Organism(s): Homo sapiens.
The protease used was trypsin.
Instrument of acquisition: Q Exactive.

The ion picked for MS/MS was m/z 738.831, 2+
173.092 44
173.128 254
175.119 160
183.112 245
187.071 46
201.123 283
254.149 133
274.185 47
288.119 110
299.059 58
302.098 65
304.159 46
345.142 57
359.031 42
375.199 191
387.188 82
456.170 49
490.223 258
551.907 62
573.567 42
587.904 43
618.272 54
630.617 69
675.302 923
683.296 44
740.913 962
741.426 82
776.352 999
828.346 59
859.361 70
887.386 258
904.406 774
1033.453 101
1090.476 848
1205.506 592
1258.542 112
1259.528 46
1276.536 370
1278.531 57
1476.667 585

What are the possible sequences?
VTADGEQTGQDAER
Reliability: 0.99

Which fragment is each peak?
internal TA	173.092
a_2	173.128
y_1	175.119
b_2-H2O	183.112
internal AD	187.071
b_2	201.123
b_3-H2O	254.149
internal TAD	288.119
internal DGE	302.098
y_2	304.159
internal TADG	345.142
y_3	375.199
b_4	387.188
y_4	490.223
y_5	618.272
y_6	675.302
b_7-H2O	683.296
y_7	776.352
y_8-NH3	887.386
y_8	904.406
y_9	1033.453
y_10	1090.476
y_11	1205.506
y_12-H2O	1258.542
y_12-NH3	1259.528
y_12	1276.536

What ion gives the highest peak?
The ion at m/z 776.352 is y_7, corresponding to the last 7 residues (TGQDAER), charge 1+.

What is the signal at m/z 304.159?
The ion y_2 accounts for m/z 304.159: the last 2 residues (ER), charge 1+.

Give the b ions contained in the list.
b2 and b4.